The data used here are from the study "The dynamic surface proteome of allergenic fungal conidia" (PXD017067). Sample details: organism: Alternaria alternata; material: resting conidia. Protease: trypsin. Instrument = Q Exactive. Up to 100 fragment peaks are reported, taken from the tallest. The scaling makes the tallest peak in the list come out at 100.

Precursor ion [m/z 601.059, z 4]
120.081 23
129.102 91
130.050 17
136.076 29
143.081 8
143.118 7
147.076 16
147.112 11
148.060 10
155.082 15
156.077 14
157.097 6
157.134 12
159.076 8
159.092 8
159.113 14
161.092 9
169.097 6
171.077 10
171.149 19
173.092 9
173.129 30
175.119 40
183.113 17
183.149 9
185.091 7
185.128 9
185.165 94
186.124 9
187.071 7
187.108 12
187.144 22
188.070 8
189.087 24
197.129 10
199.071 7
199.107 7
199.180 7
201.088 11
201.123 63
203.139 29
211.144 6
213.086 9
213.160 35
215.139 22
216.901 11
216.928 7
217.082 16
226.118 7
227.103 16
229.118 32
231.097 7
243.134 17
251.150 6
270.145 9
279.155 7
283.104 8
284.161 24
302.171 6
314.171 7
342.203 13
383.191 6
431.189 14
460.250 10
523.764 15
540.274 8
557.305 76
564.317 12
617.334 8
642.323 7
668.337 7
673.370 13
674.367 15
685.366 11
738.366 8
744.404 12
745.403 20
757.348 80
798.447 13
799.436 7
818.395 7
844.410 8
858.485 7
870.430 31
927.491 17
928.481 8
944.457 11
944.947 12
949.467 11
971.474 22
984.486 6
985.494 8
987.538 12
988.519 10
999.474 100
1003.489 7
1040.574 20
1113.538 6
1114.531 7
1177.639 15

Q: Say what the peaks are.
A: y1 +R = 175.119; y4 +GLD = 460.250; y5 +P = 557.305; y5++ = 279.155; y6 +Q = 685.366; y7 +L = 798.447; y8 +E = 927.491; y9 +L = 1040.574; y10 +H = 1177.639; y15++ = 844.410; y17++ +AE = 944.457; b2 +IV = 213.160; y5-NH3 = 540.274; y6-NH3 = 668.337; a2 = 185.165; int. STI-H2O = 284.161; int. STI = 302.171; int. IAE = 314.171; int. PGLD = 383.191

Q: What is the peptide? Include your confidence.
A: IVSTIAEGDSNHHLELQPGLDR
Conf.: confident, 99%
Alternatives: none

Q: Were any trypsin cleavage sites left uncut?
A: Zero.

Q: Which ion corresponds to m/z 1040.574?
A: At m/z 1040.574: y9, corresponding to the last 9 residues (LELQPGLDR), charge 1+.

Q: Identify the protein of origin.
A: Rab GDP dissociation inhibitor (AA0117_g1274, A0A177DZI0, Alternaria alternata), residues 372 to 393.